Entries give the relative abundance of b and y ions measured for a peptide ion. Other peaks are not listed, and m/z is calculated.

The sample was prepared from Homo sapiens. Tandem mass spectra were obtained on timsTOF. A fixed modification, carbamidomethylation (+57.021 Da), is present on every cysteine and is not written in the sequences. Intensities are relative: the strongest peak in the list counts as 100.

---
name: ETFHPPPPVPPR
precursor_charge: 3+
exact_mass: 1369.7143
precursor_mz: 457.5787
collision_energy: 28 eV
masses: [272.172,306.642,331.703,355.169,369.224,378.166,403.695,428.756,468.293,515.225,550.282,565.346,612.278,662.398,709.330,759.451,806.383,856.504,1002.504]
heights: [44.7,31.2,58.9,68.4,85.8,26.9,54.5,26.5,32.0,22.1,13.0,100.0,11.9,30.4,39.5,17.4,25.3,35.2,19.8]
annotation: ["y2","b5^2","y6^2","b6^2","y3","b3","b7^2","y8^2","y4","b4","b10^2","y5","b5","y6","b6","y7","b7","y8","b9"]

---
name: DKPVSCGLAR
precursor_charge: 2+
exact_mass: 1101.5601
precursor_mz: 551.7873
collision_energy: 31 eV
masses: [244.129,341.182,416.262,440.250,576.292,663.324,762.393,859.445,928.456]
heights: [73.8,41.4,99.3,59.3,26.9,100.0,73.1,20.0,45.5]
annotation: ["b2","b3","y4","b4","y5","y6","y7","y8","b9"]

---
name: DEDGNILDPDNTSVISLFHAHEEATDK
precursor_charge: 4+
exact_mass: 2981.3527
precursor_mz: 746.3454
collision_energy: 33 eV
masses: [245.077,360.104,531.168,592.770,644.252,649.312,692.828,749.370,757.336,798.904,842.420,872.363,892.944,900.406,1007.479,1037.465,1056.006,1113.519,1299.534,1361.117]
heights: [54.2,24.4,35.3,46.8,56.2,58.7,42.8,100.0,17.4,78.1,42.8,16.4,36.8,27.9,30.3,18.9,68.2,32.8,26.9,20.9]
annotation: ["b2","b3","b5","y10^2","b6","y11^2","y12^2","y13^2","b7","y14^2","y15^2","b8","y16^2","y8","y18^2","y9","y19^2","y20^2","b12","b25^2"]

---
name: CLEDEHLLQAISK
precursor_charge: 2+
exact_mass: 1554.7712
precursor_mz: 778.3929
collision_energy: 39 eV
masses: [347.229,403.165,418.266,518.192,546.325,647.234,659.409,772.493,784.293,897.377,1010.461,1038.594,1138.520,1153.621,1209.557,1322.641]
heights: [100.0,35.7,53.0,56.0,32.2,41.7,38.7,23.8,49.4,33.9,34.5,28.6,22.0,19.6,41.1,32.2]
annotation: ["y3","b3","y4","b4","y5","b5","y6","y7","b6","b7","b8","y9","b9","y10","b10","b11"]

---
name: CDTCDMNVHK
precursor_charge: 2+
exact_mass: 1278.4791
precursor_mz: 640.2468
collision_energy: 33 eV
masses: [276.065,284.172,377.113,383.240,497.283,537.143,628.324,652.170,743.350,783.211,897.254,903.381,996.322,1004.429,1119.456,1133.381]
heights: [16.7,39.7,100.0,34.4,30.2,10.2,62.0,24.6,91.5,38.4,13.8,52.1,24.9,88.5,23.6,17.1]
annotation: ["b2","y2","b3","y3","y4","b4","y5","b5","y6","b6","b7","y7","b8","y8","y9","b9"]

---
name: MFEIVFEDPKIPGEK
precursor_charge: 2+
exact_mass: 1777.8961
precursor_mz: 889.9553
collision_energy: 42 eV
masses: [276.155,279.116,333.177,408.159,430.230,521.243,543.314,620.311,767.380,768.461,883.488,896.422,1011.449,1012.531,1108.502,1159.599,1236.597,1258.668,1349.681,1371.752,1632.798,1647.863]
heights: [19.4,41.0,24.0,71.2,100.0,56.8,39.6,85.2,24.9,57.8,16.6,16.1,17.0,31.4,13.4,21.6,13.2,10.3,15.3,7.9,10.6,14.9]
annotation: ["y2","b2","y3","b3","y4","b4","y5","b5","b6","y7","y8","b7","b8","y9","b9","y10","b10","y11","b11","y12","b14","y14"]

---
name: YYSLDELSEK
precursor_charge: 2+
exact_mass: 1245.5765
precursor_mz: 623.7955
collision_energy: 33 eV
masses: [276.155,327.134,363.187,414.166,476.271,605.314,642.277,720.341,771.320,833.425,884.404,920.457,971.436,1083.520]
heights: [9.5,22.0,7.3,13.8,10.0,8.8,2.4,31.5,3.3,27.7,4.1,100.0,5.9,19.3]
annotation: ["y2","b2","y3","b3","y4","y5","b5","y6","b6","y7","b7","y8","b8","y9"]

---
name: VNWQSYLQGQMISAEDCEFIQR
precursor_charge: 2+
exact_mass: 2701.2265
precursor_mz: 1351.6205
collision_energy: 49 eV
masses: [303.178,416.262,563.330,615.289,852.403,967.430,1019.495,1076.516,1096.473,1204.575,1254.542,1335.615,1367.626,1448.699,1498.667,1683.746]
heights: [25.2,70.8,100.0,42.3,69.1,27.6,69.9,29.3,35.0,34.2,34.2,29.3,37.4,34.2,26.8,34.2]
annotation: ["y2","y3","y4","b5","y6","y7","b8","b9","y8","b10","y10","b11","y11","b12","y12","y14"]